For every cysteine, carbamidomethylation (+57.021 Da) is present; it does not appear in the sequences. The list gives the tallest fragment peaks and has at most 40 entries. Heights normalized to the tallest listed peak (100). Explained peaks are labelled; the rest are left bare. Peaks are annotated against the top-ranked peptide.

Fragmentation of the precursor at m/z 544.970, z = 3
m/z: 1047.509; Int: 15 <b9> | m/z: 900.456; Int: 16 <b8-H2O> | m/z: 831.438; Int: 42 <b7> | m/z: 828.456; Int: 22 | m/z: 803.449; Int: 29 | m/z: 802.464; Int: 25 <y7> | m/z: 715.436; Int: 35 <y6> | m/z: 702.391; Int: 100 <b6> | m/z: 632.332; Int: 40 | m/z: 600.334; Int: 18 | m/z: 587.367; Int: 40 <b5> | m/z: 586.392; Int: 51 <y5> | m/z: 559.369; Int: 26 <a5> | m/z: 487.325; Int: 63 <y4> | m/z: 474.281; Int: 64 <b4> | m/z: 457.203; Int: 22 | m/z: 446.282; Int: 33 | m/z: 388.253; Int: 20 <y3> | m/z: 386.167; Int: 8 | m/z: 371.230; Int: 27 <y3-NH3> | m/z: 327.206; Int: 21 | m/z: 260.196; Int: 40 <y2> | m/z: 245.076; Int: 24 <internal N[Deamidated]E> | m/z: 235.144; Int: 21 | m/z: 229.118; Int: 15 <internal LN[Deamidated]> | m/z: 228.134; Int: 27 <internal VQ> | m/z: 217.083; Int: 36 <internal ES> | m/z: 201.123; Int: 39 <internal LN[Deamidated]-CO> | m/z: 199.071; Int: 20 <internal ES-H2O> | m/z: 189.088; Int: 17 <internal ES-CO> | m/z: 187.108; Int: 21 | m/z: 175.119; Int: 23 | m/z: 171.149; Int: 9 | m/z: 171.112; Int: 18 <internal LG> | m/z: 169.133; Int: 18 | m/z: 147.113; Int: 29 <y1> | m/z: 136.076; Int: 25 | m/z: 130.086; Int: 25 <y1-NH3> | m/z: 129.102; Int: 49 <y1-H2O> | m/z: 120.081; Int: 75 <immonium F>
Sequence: RLGFLN[Deamidated]ESEVVQLK
How sure: almost certain, 99%
Other possibilities: none close
Modified residues: deamidation on N6
Molecular formula: C73H121N19O23
Share of listed intensity explained: 75%
Backbone bonds with an ion: 10 of 13
Neutral mass: 1631.888 Da
Residues the ladder does not order: R1-F4

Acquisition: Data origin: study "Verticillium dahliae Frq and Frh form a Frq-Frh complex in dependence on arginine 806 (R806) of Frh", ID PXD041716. The sample under study is from Verticillium dahliae JR2. The sample: strain: JR2; material: mycelium; medium: simulated xylem medium; time: 2 days; extract: GFP pull-down eluate. The peptides come from proteins digested with trypsin. These spectra were measured on Q Exactive HF. The peak lists were processed by MaxQuant, which moves fragments of known charge to their 1+ m/z.